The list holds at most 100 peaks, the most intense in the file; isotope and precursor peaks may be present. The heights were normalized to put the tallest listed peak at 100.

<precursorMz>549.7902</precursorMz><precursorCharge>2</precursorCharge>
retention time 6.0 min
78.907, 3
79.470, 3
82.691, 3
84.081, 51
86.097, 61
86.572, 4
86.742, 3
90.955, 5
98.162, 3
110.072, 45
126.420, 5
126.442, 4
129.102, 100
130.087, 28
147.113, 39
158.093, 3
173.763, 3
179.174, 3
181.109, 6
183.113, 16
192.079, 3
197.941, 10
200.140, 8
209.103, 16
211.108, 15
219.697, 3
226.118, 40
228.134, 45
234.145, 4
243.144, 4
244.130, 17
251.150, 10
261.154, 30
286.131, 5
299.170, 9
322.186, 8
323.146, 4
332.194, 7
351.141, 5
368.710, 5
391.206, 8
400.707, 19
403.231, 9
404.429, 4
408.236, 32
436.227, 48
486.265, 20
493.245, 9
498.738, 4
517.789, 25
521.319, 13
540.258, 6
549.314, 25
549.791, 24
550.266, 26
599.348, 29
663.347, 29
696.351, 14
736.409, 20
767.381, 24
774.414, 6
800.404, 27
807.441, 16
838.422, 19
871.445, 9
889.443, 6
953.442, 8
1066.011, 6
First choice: LNAHIM(ox)AANK
Match confidence: 99%
Modified residues: oxidation on M6 | Molecular formula: C46H79N15O14S | Explained intensity: 78% | Bond coverage: 8 of 9 | Protein match: Ankyrin repeat protein (SMACR_04900, A0A8S8ZRJ0) | Position in protein: 1759-1768 | Observed mass: 1097.566 Da | Order taken from the database: I5-M6
Peaks accounted for:
| m/z | ion |
|---|---|
| 84.081 | imm K-NH3 |
| 86.097 | imm L/I |
| 110.072 | imm H |
| 129.102 | y1-H2O |
| 130.087 | y1-NH3 |
| 147.113 | y1 |
| 181.109 | int AH-CO |
| 200.140 | a2 |
| 209.103 | int AH |
| 211.108 | b2-NH3 |
| 228.134 | b2 |
| 243.144 | y2-H2O |
| 244.130 | y2-NH3 |
| 251.150 | int HI |
| 261.154 | y2 |
| 299.170 | b3 |
| 322.186 | int AHI |
| 323.146 | int NAH |
| 332.194 | y3 |
| 368.710 | y7-CH4SO(2+) |
| 400.707 | y7(2+) |
| 403.231 | y4 |
| 408.236 | a4 |
| 436.227 | b4 |
| 486.265 | y5-CH4SO |
| 493.245 | y9(2+) |
| 517.789 | precursor-CH4SO(2+) |
| 549.791 | precursor(2+) |
| 599.348 | y6-CH4SO |
| 663.347 | y6 |
| 696.351 | b6 |
| 736.409 | y7-CH4SO |
| 767.381 | b7 |
| 800.404 | y7 |
| 807.441 | y8-CH4SO |
| 838.422 | b8 |
| 871.445 | y8 |

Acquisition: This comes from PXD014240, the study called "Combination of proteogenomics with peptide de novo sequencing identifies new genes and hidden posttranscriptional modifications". Species: Sordaria macrospora. The sample: strain: R19027 (wild type); genotype: wild type; genome: PRJNA391581; material: mycelium; time: 7 days; medium: BMM liquid medium; method: trypsin digestion, pH 8. The peptides result from digestion with trypsin.